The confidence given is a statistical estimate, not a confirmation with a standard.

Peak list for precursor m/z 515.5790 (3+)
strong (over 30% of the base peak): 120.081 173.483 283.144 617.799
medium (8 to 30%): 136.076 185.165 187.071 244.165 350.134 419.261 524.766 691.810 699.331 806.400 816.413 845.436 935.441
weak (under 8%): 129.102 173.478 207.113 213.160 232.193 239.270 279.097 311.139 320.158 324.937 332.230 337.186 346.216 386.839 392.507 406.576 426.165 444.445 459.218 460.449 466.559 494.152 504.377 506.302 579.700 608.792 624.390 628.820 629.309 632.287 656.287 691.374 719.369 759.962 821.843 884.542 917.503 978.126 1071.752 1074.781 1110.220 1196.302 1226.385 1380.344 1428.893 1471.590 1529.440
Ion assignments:
mz,ion
120.081,F immonium
283.144,a2
617.799,y12 2+
136.076,Y immonium
935.441,y9
699.331,y13 2+
806.400,y8
419.261,y4
524.766,y10 2+
350.134,internal-YDA
129.102,y1-H2O
691.374,y7
311.139,b2
426.165,b3
337.186,y7-H2O 2+
459.218,y9-H2O 2+
332.230,y3
608.792,y12-H2O 2+
466.559,y13 3+
Assignment: FYDALEDSNASGKK [99%]
Mods: none
Precursor error: -0.2 ppm
Explained intensity: 43%
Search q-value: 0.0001
From protein: Uncharacterized protein (CHLRE_16g657550v5, A0A2K3CTA4)
Precursor neutral mass: 1543.715 Da

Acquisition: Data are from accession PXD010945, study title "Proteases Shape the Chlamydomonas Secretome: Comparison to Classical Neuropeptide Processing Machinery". In terms of species, the sample is from Chlamydomonas reinhardtii. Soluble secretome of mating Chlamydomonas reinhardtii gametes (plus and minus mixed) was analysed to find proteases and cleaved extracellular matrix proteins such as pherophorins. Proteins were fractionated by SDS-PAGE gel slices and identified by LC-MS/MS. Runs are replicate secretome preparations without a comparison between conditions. Sample conditions: material: soluble secretome of mating gametes; extract: SDS-PAGE gel slice, tryptic digest. Protein digestion was performed with trypsin. The measurements used Orbitrap Fusion as the mass spectrometer and HCD for fragmentation.